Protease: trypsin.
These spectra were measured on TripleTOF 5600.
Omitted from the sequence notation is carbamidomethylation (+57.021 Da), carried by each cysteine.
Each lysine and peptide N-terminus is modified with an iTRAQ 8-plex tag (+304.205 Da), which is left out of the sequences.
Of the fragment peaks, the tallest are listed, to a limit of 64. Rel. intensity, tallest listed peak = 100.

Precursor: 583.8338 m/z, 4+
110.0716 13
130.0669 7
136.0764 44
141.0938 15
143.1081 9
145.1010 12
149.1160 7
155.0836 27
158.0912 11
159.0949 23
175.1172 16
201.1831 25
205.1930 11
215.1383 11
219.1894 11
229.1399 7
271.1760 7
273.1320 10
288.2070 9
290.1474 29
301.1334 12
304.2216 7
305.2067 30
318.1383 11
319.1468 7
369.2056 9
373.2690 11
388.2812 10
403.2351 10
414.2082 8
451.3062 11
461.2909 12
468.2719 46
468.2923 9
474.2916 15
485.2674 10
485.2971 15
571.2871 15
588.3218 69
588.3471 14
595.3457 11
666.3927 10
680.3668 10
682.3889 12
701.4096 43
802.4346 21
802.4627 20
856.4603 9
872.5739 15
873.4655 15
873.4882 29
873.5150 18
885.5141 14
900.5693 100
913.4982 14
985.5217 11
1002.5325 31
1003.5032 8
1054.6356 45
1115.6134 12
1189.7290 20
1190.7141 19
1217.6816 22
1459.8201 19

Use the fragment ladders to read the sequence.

The uncharged mass of the precursor at m/z 583.8338 (4+) is 2331.306 Da.

y ladder as read from the C-terminus, with water plus a proton (19.018) as the base:
y1 175.1172: +156.0994 = R
y2 288.2070: +113.0898 = L/I
y4 588.3218: +300.1148 = possibly H + Y, or N + W (order not shown)
y5 701.4096: +113.0878 = L/I
y6 802.4627: +101.0531 = T
y7 873.4882: +71.0255 = A
y8 1002.5325: +129.0443 = E
y9 1115.6134: +113.0809 = L/I
From the final y ion to the full peptide (MH+): 1216.70 = residues not identified by this step

b series from the N-terminal end, starting value H+ (1.007):
b1 468.2719: +467.2646 = Y with the terminal +304.21
b2 900.5693: +432.2974 = K(+304.21)
b4 1054.6356: +154.0663 = possibly G + P (order not shown)
b5 1217.6816: +163.0460 = Y
b7 1459.8201: +242.1385 = possibly E + L/I (order not shown)

These steps get as far as YK[154.0663]YLEATL[300.1148]LR, leaving the gaps open. Leu and Ile weigh the same, so both are written L.

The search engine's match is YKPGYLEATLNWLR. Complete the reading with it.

154.0663 = PG (calculated 154.074)
300.1148 = NW (calculated 300.122)
Its calculated mass is 2331.320 Da, and the precursor gives 2331.306.

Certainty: confident, 99%
Fragment assignments: 136.0764 [Y immonium], 158.0912 [y1-17], 175.1172 [y1], 215.1383 [int. TL], 271.1760 [y2-17], 288.2070 [y2], 414.2082 [int. LNW], 468.2719 [b1], 571.2871 [y4-17], 588.3218 [y4], 701.4096 [y5], 802.4627 [y6], 856.4603 [y7-17], 872.5739 [a2], 873.4882 [y7], 900.5693 [b2], 985.5217 [y8-17], 1002.5325 [y8], 1054.6356 [b4], 1115.6134 [y9], 1217.6816 [b5], 1459.8201 [b7]